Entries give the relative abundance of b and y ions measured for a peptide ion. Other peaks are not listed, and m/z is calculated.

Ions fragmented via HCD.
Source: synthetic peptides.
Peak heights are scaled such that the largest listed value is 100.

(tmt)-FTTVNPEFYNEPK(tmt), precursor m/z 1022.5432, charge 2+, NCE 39
376.28 [17] y1,
377.24 [22] b1,
473.33 [100] y2,
478.29 [21] b2,
579.33 [40] b3,
602.37 [9] y3,
678.40 [24] b4,
716.41 [9] y4,
792.45 [37] b5,
879.48 [9] y5,
1018.54 [7] b7,
1026.55 [6] y6,
1155.59 [2] y7,
1165.61 [4] b8,
1252.64 [11] y8,
1328.67 [2] b9,
1366.68 [3] y9,
1442.72 [3] b10

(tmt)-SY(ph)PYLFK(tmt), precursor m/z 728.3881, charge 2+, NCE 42
317.20 [100] b1,
376.28 [78] y1,
523.34 [62] y2,
560.23 [40] b2,
636.43 [26] y3,
657.28 [3] b3,
799.49 [8] y4,
820.35 [20] b4,
896.54 [28] y5,
933.43 [11] b5,
1080.50 [4] b6,
1139.57 [2] y6

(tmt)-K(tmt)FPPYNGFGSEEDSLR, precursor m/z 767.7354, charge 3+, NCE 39
175.12 [47] y1,
288.20 [7] y2,
294.22 [49] b1^2,
367.75 [100] b2^2,
375.24 [74] y3,
416.28 [37] b3^2,
464.80 [3] b4^2,
490.26 [16] y4,
546.34 [20] b5^2,
587.43 [49] b1,
603.36 [30] b6^2,
619.30 [15] y5,
631.87 [22] b7^2,
705.40 [7] b8^2,
733.91 [8] b9^2,
748.35 [5] y6,
777.43 [4] b10^2,
784.35 [11] y14^2,
831.55 [1] b3,
835.38 [8] y7,
841.95 [4] b11^2,
892.40 [25] y8,
963.99 [3] b13^2,
1039.47 [7] y9,
1091.67 [2] b5,
1096.49 [18] y10,
1210.53 [13] y11,
1373.60 [4] y12,
1470.65 [7] y13,
1567.70 [6] y14,
1714.77 [1] y15

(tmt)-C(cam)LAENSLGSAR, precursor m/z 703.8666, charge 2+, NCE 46
175.12 [93] y1,
246.16 [13] y2,
333.19 [6] y3,
390.20 [100] b1,
503.29 [56] y5,
574.32 [51] b3,
590.33 [8] y6,
703.36 [52] b4,
704.37 [34] y7,
817.41 [36] b5,
833.41 [5] y8,
904.45 [24] y9,
1017.53 [10] y10

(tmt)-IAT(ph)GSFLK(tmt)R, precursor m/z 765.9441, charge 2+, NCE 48
175.12 [94] y1,
343.25 [100] b1,
414.29 [37] b2,
532.38 [8] y2,
645.46 [8] y3,
792.53 [6] y4,
936.58 [14] y6

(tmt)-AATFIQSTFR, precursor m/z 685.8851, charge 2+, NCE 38
175.12 [77] y1,
301.21 [61] b1,
322.19 [17] y2,
372.24 [39] b2,
423.24 [8] y3,
473.29 [47] b3,
510.27 [12] y4,
620.36 [100] b4,
638.33 [11] y5,
733.44 [55] b5,
751.41 [9] y6,
861.50 [23] b6,
898.48 [11] y7,
948.54 [10] b7,
999.53 [15] y8,
1049.58 [4] b8,
1070.56 [25] y9,
1196.65 [9] b9

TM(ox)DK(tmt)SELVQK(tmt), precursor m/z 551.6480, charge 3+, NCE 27
249.09 [8] b2,
252.67 [6] y2^2,
302.21 [10] y3^2,
358.75 [2] y4^2,
361.19 [15] b4^2,
364.12 [4] b3,
376.28 [34] y1,
404.71 [7] b5^2,
469.23 [39] b6^2,
504.33 [100] y2,
525.77 [40] b7^2,
575.30 [27] b8^2,
603.40 [57] y3,
639.33 [5] b9^2,
645.41 [3] y7^2,
702.93 [20] y8^2,
716.49 [29] y4,
721.38 [3] b4,
808.41 [2] b5,
845.53 [5] y5,
932.56 [3] y6,
937.45 [7] b6,
1050.53 [2] b7,
1149.60 [3] b8

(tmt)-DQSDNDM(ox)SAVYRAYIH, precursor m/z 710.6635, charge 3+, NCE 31
156.08 [100] y1,
269.16 [6] y2,
345.20 [8] b1,
473.26 [3] b2,
540.29 [3] y9^2,
560.29 [3] b3,
675.31 [8] b4,
789.36 [3] b5,
822.43 [6] y6,
849.88 [3] b13^2,
904.38 [11] b6,
921.49 [6] y7,
931.41 [14] b14^2,
987.96 [14] b15^2,
992.53 [3] y8,
1079.56 [3] y9